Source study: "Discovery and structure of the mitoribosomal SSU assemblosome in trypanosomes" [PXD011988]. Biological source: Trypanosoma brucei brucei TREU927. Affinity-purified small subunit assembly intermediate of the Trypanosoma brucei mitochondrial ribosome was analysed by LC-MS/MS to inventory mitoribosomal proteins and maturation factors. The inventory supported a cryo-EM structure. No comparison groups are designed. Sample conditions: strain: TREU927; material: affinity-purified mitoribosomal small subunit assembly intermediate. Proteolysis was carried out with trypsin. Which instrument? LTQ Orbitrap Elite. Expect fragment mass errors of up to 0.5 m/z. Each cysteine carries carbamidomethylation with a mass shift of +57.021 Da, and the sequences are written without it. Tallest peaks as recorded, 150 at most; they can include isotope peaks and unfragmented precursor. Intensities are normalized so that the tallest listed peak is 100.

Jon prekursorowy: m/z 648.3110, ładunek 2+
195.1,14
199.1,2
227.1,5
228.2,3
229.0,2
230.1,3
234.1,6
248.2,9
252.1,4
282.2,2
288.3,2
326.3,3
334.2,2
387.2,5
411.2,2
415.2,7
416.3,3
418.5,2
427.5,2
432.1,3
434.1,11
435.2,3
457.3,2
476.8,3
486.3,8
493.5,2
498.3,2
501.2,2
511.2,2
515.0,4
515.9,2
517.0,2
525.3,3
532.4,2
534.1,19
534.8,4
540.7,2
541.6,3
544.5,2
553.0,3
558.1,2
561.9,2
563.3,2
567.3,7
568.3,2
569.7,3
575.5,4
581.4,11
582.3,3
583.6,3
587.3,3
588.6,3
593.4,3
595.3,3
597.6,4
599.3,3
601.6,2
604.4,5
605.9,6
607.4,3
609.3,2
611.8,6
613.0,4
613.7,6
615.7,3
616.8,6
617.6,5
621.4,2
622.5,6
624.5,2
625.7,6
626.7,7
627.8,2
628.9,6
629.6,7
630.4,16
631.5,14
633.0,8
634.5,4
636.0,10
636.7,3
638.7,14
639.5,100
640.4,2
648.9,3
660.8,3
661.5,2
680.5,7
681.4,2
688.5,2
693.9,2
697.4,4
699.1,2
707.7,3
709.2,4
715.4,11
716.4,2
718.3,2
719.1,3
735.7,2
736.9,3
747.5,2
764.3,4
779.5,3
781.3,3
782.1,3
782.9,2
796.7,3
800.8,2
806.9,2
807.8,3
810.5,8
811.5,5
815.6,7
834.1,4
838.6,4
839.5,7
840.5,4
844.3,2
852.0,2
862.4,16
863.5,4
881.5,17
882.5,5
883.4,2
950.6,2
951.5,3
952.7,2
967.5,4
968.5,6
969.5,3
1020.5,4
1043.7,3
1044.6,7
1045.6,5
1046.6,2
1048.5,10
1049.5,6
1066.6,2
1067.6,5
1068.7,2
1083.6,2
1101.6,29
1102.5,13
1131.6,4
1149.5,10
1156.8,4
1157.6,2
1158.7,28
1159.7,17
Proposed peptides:
  HGGYATQFWTK [99%]
PTMs: none; Elemental formula: C61H82N16O16; Precursor mass error: -1.6 ppm; Bond coverage: 10 of 10; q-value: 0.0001; Species: Trypanosoma brucei
Peak assignments: 195.1 = b2; 248.2 = y2; 252.1 = b3; 387.2 = a4; 415.2 = b4; 434.1 = y3; 435.2 = y3 M+1; 486.3 = b5; 563.3 = y4-H2O; 581.4 = y4; 582.3 = y4 M+1; 587.3 = b6; 639.5 = parent-H2O 2+; 715.4 = b7; 716.4 = b7 M+1; 810.5 = y6; 811.5 = y6 M+1; 862.4 = b8; 881.5 = y7; 882.5 = y7 M+1; 1044.6 = y8; 1045.6 = y8 M+1; 1048.5 = b9; 1049.5 = b9 M+1; 1083.6 = y9-H2O; 1101.6 = y9; 1102.5 = y9 M+1; 1131.6 = b10-H2O; 1149.5 = b10; 1158.7 = y10; 1159.7 = y10 M+1